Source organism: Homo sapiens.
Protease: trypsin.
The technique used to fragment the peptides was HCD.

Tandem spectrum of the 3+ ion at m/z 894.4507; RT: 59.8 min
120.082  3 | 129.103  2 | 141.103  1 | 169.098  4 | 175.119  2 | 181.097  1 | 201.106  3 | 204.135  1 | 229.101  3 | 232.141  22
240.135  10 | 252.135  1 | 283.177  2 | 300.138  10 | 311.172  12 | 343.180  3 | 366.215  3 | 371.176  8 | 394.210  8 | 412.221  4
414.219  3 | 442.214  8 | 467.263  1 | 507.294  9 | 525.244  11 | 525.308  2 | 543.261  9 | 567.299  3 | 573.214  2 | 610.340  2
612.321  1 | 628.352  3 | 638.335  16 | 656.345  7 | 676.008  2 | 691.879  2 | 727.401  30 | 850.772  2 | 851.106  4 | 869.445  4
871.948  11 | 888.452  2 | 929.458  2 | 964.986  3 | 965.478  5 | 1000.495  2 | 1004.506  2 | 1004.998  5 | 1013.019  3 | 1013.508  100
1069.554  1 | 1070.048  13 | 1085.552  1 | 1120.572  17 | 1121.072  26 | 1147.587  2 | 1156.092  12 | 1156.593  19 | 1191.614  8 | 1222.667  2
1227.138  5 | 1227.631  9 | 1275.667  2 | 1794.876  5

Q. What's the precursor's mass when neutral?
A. Using (m/z − 1.00728) × 3, the mass is 2680.330 Da.

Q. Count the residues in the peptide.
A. It has 27 residues.

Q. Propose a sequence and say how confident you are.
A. MPAAATIPAN[Deamidated]SSDAPFIRPGPGTLDGR (prob. 99%)

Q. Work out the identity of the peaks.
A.
175.119,y1 +R
232.141,y2 +G
869.445,y9
691.879,y13^2+
727.401,y14^2+ +A
871.948,y17^2+ +SSD
929.458,y18^2+ +N[Deamidated]
964.986,y19^2+ +A
1013.508,y20^2+ +P
1070.048,y21^2+ +I
1120.572,y22^2+ +T
1156.092,y23^2+ +A
1191.614,y24^2+ +A
1227.138,y25^2+ +A
850.772,y26^3+ +P
229.101,b2 +MP
300.138,b3 +A
371.176,b4 +A
442.214,b5 +A
543.261,b6 +T
656.345,b7 +I
1004.506,y20-H2O^2+
1004.998,y20-NH3^2+
1147.587,y23-NH3^2+
638.335,b7-H2O
1794.876,b18-H2O
201.106,a2
343.180,a4
414.219,a5
628.352,a7
888.452,parent-H2O^3+
141.103,int. PA-CO
169.098,int. PA
240.135,int. PAA
252.135,int. PGP
311.172,int. PAAA
412.221,int. PAAAT
525.308,int. PAAATI
573.214,int. PAN[Deamidated]SSD
120.082,F immonium
851.106,y26^3+ M+1
1121.072,y22^2+ M+1
1156.593,y23^2+ M+1
1227.631,y25^2+ M+1